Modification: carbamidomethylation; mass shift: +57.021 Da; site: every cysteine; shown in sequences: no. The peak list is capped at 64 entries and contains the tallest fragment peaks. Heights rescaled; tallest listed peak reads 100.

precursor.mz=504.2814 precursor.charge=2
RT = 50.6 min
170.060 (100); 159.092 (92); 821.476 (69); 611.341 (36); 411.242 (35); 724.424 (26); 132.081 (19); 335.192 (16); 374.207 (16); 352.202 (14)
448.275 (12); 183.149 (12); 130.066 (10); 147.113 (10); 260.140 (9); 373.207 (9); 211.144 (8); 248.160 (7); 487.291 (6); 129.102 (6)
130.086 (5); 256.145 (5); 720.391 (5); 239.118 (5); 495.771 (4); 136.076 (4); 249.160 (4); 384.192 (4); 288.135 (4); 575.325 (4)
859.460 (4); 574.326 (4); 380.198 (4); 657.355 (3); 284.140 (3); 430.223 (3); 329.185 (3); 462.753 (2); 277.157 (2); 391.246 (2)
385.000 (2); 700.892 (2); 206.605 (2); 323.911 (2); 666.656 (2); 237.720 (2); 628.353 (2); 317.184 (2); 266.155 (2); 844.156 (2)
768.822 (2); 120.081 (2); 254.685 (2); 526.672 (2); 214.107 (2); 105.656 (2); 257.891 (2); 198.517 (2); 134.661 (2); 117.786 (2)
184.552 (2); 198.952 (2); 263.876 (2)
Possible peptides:
- WPLYLSTK, probability 0.99
Theoretical neutral mass: 1006.5488 Da
Intensity explained: 61%
Backbone bonds with an ion: 7 of 7
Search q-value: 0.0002
Neutral mass: 1006.548 Da
Order not fixed by the main ion series: none
Ions assigned: 147.113 [y1], 248.160 [y2], 335.192 [y3], 448.275 [y4], 611.341 [y5], 724.424 [y6], 821.476 [y7], 411.242 [y7++], 284.140 [b2], 129.102 [y1-H2O], 130.086 [y1-NH3], 317.184 [y3-H2O], 256.145 [a2], 495.771 [prec-NH3++], 183.149 [internal PL-CO], 211.144 [internal PL], 249.160 [internal LY-CO], 277.157 [internal LY], 374.207 [internal PLY], 487.291 [internal PLYL], 574.326 [internal PLYLS], 136.076 [immonium Y], 159.092 [immonium W]

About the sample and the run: Sampled organism(s): Mus musculus. The study asks how exercise training changes the proteins secreted by skeletal muscle and adipose tissue in obese male mice. Explants of extensor digitorum longus and soleus muscle, visceral and subcutaneous fat from sedentary and exercise-trained obese mice were incubated in serum-free medium, and the conditioned medium was analysed by proteomics. Conditions of this sample: material: visceral (epididymal) adipose tissue explant secretome; treatment: exercise training; health: obese; medium: EX-CELL 325 PF CHO serum-free medium. The peptides result from digestion with trypsin.